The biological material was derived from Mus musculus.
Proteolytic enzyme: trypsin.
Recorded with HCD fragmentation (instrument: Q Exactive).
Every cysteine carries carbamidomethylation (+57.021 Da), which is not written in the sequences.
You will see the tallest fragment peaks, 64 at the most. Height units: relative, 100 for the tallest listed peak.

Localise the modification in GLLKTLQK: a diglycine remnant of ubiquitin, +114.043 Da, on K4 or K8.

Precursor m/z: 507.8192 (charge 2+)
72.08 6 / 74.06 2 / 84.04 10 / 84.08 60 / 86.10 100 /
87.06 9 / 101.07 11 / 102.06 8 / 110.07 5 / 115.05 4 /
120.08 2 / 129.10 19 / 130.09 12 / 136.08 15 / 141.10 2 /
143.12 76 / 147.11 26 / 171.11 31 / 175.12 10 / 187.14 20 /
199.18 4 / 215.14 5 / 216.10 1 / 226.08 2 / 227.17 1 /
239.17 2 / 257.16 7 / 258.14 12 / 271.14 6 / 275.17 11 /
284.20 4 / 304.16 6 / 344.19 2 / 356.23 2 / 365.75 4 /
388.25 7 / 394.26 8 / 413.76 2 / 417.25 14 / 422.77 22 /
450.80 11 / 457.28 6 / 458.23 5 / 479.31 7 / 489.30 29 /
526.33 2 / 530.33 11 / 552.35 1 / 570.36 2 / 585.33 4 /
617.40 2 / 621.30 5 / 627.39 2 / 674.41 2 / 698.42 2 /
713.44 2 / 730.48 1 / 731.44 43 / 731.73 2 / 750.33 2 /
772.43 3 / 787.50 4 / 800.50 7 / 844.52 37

Looking at y1 at 147.11, y2 at 275.17 and y4 at 489.30, the match is with K4, not with K8. The modification is located at K4, i.e. GLLK[GG]TLQK.

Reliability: 99%
Interpreted peaks: y1 (147.11), y2 (275.17), y3 (388.25), y4 (489.30), y5 (731.44), y6 (844.52), y6^2 (422.77), y7^2 (479.31), b2 (171.11), b3 (284.20), b4 (526.33), b5 (627.39), y1-H2O (129.10), y1-NH3 (130.09), y2-H2O (257.16), y2-NH3 (258.14), y5-H2O (713.44), y6-H2O^2 (413.76), a2 (143.12), internal TL-CO (187.14), internal LL-CO (199.18), internal TL (215.14), internal LL (227.17), internal K[GG]T (344.19), internal LK[GG] (356.23), internal LK[GG]T (457.28), internal LLK[GG]T (570.36), internal K[GG]TLQ (585.33), imm. T (74.06), imm. Q-NH3 (84.04), imm. K-NH3 (84.08), imm. L/I (86.10), imm. Q (101.07)